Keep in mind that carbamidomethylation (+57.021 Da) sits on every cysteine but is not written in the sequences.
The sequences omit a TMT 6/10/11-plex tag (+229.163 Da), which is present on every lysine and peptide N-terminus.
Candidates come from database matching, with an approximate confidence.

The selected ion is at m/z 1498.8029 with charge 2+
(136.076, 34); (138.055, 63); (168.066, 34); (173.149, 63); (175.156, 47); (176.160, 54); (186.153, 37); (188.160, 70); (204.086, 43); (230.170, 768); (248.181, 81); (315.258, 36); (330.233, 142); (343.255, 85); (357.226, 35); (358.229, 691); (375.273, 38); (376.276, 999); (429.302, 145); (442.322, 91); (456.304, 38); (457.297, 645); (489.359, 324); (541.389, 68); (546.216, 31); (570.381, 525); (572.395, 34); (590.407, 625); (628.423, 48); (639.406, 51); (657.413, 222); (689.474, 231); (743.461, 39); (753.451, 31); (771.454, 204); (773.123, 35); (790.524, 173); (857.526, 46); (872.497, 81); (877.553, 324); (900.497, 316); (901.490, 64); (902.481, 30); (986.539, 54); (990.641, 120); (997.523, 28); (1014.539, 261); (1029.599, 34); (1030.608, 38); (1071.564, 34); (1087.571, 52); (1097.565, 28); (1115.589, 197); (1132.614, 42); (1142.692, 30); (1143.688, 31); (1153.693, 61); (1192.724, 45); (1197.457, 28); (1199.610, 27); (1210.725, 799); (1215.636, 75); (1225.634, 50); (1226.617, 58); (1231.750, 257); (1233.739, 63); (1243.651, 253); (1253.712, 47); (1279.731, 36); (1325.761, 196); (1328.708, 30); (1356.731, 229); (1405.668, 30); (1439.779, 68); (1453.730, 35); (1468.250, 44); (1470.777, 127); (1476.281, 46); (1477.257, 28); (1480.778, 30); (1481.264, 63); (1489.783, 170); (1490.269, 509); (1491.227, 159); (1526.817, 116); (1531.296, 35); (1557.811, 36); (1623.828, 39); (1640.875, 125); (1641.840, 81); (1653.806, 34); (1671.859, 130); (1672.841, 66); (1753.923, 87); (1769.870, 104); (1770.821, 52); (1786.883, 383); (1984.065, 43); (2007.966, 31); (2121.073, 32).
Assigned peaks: y1 +K at 376.276; y2 +I at 489.359; y3 +T at 590.407; y4 +V at 689.474; y5 +T at 790.524; y6 +S at 877.553; y7 +L at 990.641; y8 +Y at 1153.693; y9 +G at 1210.725; y10 +N(+0.98) at 1325.761; y11 +N at 1439.779; y12 +S at 1526.817; y13 +N at 1640.875; b1 +Q at 358.229; b2 +V at 457.297; b3 +L at 570.381; b4 +S at 657.413; b5 +N at 771.454; b6 +E at 900.497; b7 +N at 1014.539; b8 +T at 1115.589; b9 +Q at 1243.651; b10 +L at 1356.731; b11 +N at 1470.777; b12 +S at 1557.811; b13 +N at 1671.859; b14 +N(+0.98) at 1786.883; y3-H2O at 572.395; y9-H2O at 1192.724; y13-NH3 at 1623.828; b4-H2O at 639.406; b5-H2O at 753.451; b7-NH3 at 997.523; b8-H2O at 1097.565; b9-H2O at 1225.634; b9-NH3 at 1226.617; b14-NH3 at 1769.870; a1 at 330.233; a2 at 429.302; a5 at 743.461; prec-H2O++ at 1489.783; prec-NH3++ at 1490.269; imm. Y at 136.076; tag ion at 230.170
Interpretation: QVLSNENTQLNSNN(+0.98)GYLSTVTIK
Conf.: 0.99
Share of listed intensity explained: 78% | Bond coverage: 22 of 22 | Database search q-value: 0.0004 | Taxon: Bos taurus

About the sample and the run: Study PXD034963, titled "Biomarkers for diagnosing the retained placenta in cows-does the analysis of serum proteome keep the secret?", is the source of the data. The analysed material came from Bos taurus. The study asked whether the serum proteome of dairy cows reveals biomarkers of retained placenta. Serum collected 12-24 h after calving from 9 cows with retained placenta and 6 with physiologic puerperium was compared by TMT-labelled LC-MS/MS, with each run holding five samples plus a pooled internal standard. Sample conditions: material: serum; time: 12-24 h after calving; mixed groups: retained placenta and physiologic puerperium samples plus pooled internal standard. Digestion enzyme: trypsin. Instrument for these spectra: Q Exactive.